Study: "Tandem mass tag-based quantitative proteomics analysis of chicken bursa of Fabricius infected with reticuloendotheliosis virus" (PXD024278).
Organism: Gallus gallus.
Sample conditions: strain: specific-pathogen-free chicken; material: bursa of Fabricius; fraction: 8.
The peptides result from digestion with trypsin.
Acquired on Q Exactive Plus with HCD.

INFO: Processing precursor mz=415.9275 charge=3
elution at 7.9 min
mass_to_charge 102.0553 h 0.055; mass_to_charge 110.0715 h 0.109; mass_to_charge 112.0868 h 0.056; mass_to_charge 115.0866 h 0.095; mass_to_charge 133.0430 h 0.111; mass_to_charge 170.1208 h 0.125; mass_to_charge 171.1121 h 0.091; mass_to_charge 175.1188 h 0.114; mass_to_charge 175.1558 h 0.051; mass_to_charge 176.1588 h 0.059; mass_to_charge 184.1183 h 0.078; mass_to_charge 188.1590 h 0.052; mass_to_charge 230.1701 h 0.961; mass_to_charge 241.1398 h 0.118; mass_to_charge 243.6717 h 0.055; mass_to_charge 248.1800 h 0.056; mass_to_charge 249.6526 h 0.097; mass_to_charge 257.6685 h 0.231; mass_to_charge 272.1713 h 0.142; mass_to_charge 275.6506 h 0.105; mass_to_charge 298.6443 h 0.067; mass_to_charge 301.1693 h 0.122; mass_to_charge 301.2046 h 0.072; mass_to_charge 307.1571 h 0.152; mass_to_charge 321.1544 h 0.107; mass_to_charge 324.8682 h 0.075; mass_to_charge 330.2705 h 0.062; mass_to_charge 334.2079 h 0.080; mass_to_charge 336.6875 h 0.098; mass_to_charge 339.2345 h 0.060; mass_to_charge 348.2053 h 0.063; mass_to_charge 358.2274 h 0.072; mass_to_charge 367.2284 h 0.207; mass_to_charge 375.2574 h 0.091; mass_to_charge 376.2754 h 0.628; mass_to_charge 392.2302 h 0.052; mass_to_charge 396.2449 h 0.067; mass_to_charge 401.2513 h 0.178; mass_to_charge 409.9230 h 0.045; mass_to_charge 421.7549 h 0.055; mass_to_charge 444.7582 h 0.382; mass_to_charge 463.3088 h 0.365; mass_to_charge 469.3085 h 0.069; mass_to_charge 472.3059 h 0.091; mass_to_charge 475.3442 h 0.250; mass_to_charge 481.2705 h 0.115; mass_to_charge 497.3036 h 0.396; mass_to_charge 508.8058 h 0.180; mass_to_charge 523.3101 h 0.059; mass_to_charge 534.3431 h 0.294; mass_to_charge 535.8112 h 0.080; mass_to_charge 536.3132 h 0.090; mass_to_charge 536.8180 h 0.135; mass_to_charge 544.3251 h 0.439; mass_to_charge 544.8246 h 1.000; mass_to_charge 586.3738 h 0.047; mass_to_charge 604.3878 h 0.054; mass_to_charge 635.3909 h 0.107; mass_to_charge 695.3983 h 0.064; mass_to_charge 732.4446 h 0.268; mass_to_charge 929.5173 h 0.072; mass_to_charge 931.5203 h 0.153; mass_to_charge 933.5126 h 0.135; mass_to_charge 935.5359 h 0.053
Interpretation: [+229.1629]-AGRPTASK[+229.1629]
ID confidence: very high, 99%
Mods: a TMT 6/10/11-plex tag on the N-terminus and a TMT 6/10/11-plex tag on K8 | Monoisotopic mass: 1244.7607 Da | Bond coverage: 7 of 7
Matched peaks:
112.0868: imm. R-NH3
230.1701: cleaved tag
257.6685: b3²⁺
301.2046: b1
348.2053: b5-NH3²⁺
358.2274: b2
376.2754: y1
409.9230: prec-H2O³⁺
463.3088: y2
497.3036: b3-NH3
534.3431: y3
635.3909: y4
695.3983: b5-NH3
732.4446: y5